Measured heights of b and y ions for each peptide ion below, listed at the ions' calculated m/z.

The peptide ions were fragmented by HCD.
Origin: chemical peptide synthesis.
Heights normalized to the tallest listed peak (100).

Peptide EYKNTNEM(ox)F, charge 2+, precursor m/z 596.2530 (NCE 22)
166.086/88 y1
293.113/19 b2
313.122/100 y2
421.208/10 b3
440.196/20 b7++
442.164/29 y3
450.200/12 y7++
513.714/53 b8++
531.732/5 y8++
535.251/8 b4
556.207/24 y4
636.299/12 b5
657.255/11 y5
750.342/19 b6
771.298/25 y6
879.384/41 b7
899.393/62 y7
1026.420/25 b8
1062.456/3 y8

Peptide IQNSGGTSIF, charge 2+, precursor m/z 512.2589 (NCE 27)
166.086/100 y1
242.150/8 b2
279.170/11 y2
356.193/4 b3
443.225/4 b4
557.268/3 b6
658.315/5 b7
745.348/19 b8
782.368/3 y8
858.432/9 b9

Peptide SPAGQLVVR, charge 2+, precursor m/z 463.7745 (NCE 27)
175.119/7 y1
185.092/32 b2
256.129/16 b3
274.187/7 y2
313.151/5 b4
371.732/2 y7++
373.256/12 y3
420.259/100 y8++
441.209/5 b5
486.340/20 y4
554.293/3 b6
614.398/13 y5
653.362/2 b7
671.420/63 y6
742.457/75 y7
752.430/2 b8
839.510/3 y8